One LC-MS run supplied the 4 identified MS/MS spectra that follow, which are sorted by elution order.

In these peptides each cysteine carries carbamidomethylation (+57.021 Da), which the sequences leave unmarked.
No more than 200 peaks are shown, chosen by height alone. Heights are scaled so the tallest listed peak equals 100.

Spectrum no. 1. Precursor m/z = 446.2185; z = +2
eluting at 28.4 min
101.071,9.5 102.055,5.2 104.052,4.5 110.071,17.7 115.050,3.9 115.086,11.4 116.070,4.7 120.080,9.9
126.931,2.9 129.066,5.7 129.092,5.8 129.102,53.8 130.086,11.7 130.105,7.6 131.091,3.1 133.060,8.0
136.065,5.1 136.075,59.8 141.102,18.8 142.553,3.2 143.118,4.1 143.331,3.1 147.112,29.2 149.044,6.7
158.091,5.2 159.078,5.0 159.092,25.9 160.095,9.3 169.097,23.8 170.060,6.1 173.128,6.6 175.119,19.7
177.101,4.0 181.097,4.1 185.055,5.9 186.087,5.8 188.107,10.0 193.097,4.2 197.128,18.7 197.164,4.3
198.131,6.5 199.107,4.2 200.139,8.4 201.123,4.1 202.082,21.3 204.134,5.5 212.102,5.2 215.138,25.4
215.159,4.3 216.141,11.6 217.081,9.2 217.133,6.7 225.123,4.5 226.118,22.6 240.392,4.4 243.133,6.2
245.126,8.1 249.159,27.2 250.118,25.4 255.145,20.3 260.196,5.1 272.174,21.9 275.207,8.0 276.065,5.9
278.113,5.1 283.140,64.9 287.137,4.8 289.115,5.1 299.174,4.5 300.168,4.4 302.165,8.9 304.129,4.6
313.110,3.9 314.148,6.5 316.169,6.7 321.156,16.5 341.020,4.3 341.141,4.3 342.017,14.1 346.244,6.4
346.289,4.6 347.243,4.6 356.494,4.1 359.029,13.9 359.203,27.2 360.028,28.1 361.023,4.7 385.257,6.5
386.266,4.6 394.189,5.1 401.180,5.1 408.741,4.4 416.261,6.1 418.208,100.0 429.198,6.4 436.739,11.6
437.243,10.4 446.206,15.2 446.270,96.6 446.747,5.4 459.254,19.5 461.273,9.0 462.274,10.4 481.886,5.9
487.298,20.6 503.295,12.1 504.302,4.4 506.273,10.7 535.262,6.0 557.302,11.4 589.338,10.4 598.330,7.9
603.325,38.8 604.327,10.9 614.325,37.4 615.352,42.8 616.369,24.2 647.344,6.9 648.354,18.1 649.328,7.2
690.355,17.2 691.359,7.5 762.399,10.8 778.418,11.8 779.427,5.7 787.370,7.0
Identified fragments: 175.119 y1 +R | 359.203 y3 +PS | 506.273 y4 +F | 603.325 y5 +P | 302.165 y5++ | 690.355 y6 +S | 202.082 b2 +SN | 289.115 b3 +S | 158.091 y1-NH3 | 245.126 y2-NH3 | 787.370 y7-NH3 | 394.189 y7-NH3++ | 185.055 b2-NH3 | 120.080 immonium F | 604.327 y5 13C | 691.359 y6 13C
ID: SNSPFPSR
Assignment confidence: 90%
Also possible: -
Modifications: none
Monoisotopic mass: 890.4246 Da
Source protein: Tectonic-3 (TCTN3, Q6NUS6)
Protein's organism: Homo sapiens

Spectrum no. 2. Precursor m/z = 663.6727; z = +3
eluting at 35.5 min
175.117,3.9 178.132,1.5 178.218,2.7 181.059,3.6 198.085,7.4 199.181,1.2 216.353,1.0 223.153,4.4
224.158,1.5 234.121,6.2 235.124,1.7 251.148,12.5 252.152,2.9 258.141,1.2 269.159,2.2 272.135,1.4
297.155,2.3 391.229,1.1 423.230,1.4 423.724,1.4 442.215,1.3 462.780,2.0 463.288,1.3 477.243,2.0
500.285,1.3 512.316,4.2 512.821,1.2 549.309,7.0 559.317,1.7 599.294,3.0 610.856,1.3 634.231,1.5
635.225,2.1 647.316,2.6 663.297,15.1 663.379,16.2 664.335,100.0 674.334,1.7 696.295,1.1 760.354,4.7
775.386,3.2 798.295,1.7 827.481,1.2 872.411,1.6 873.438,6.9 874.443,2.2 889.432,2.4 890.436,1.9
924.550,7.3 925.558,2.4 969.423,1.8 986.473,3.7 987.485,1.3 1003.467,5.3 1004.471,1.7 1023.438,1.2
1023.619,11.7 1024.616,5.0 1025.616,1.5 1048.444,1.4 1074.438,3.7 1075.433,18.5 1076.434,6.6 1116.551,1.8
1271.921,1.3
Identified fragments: 559.317 y5 | 674.334 y6 +D | 775.386 y7 +T | 889.432 y8 +N | 1003.467 y9 +N | 1116.551 y10 +L | 500.285 b5 | 760.354 b7 +ME | 873.438 b8 +I | 872.411 y8-NH3 | 599.294 b11-NH3++ | 874.443 b8 13C | 890.436 y8 13C | 1004.471 y9 13C
ID: KKGGEMEILNNTDNQGIK
Assignment confidence: 90%
Also possible: -
Modifications: none
Monoisotopic mass: 1987.9997 Da
Source protein: Ras GTPase-activating-like protein IQGAP2 (IQGAP2, Q13576)
Protein's organism: Homo sapiens

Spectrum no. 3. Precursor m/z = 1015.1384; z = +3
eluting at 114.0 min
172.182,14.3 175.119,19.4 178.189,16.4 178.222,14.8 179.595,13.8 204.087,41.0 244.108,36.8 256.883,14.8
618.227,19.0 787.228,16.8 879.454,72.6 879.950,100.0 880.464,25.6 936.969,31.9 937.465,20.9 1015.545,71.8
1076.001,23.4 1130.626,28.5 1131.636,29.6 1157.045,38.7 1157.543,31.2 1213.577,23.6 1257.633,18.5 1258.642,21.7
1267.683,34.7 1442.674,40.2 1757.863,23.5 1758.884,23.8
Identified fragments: 175.119 y1 +R | 1130.626 y10 | 1267.683 y11 +H | 1757.863 y15 | 879.454 y15++ | 936.969 y16++ +D | 1157.045 y19++ +YNY | 1213.577 y20++ +I | 244.108 b2 +GW | 618.227 b5 +MNE | 879.950 y15++ 13C | 937.465 y16++ 13C | 1131.636 y10 13C | 1157.543 y19++ 13C
ID: GWMNEIYNYDPETYHATLTHSVFVR
Assignment confidence: 90%
Also possible: -
Modifications: none
Monoisotopic mass: 3042.3970 Da
Source protein: Testis-expressed protein 2 (TEX2, Q8IWB9)
Protein's organism: Homo sapiens

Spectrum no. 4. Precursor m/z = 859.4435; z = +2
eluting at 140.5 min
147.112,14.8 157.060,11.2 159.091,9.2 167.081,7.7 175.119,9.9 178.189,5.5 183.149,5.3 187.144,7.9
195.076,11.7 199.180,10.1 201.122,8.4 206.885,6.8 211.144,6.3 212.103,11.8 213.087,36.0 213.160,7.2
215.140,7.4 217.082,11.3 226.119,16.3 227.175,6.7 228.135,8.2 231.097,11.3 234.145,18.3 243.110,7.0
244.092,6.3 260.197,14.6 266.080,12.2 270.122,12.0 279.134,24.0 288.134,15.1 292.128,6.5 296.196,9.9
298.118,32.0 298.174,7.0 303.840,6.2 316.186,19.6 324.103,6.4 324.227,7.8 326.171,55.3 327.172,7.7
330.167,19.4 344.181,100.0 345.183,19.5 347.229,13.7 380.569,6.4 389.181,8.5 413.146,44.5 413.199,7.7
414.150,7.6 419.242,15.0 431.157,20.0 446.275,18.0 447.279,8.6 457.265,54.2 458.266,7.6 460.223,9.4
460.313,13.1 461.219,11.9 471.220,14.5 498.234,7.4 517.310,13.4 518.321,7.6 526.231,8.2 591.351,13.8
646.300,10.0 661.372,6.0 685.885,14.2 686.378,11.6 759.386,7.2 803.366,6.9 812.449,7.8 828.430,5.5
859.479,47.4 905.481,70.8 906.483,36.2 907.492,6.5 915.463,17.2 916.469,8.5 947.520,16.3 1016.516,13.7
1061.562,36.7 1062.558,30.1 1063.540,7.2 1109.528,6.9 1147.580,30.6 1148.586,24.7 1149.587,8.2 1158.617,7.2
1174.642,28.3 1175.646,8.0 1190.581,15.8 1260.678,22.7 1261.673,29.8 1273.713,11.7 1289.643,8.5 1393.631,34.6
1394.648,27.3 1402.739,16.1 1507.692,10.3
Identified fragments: 147.112 y1 +K | 234.145 y2 +S | 347.229 y3 +L | 460.313 y4 +L | 591.351 y5 +M | 947.520 y8 +ENI | 1061.562 y9 +N | 1174.642 y10 +L | 1402.739 y12 +DL | 431.157 b3 +EWD | 298.118 b2-H2O | 413.146 b3-H2O | 526.231 b4-H2O | 1109.528 b9-H2O | 288.134 a2 | 471.220 internal LNEN | 159.091 immonium W | 414.150 b3-H2O 13C | 1062.558 y9 13C | 1175.646 y10 13C
ID: EWDLLNENIMLLSK
Assignment confidence: 99%
Also possible: -
Modifications: none
Monoisotopic mass: 1716.8757 Da
Source protein: 26S proteasome non-ATPase regulatory subunit 12 (PSMD12, O00232)
Protein's organism: Homo sapiens

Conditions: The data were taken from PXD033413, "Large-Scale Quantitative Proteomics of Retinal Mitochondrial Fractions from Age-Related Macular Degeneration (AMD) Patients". Taxonomy: Homo sapiens. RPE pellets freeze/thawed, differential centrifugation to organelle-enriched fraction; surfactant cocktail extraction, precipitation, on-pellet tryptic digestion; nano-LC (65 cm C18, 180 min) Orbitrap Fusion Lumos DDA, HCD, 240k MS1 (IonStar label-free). Recorded for this sample: material: retinal pigment epithelium, organelle-enriched fraction; clinical group: early AMD (Minnesota Grading System stage 2). Digestion protease: trypsin. Acquisition instrument: Orbitrap Fusion Lumos.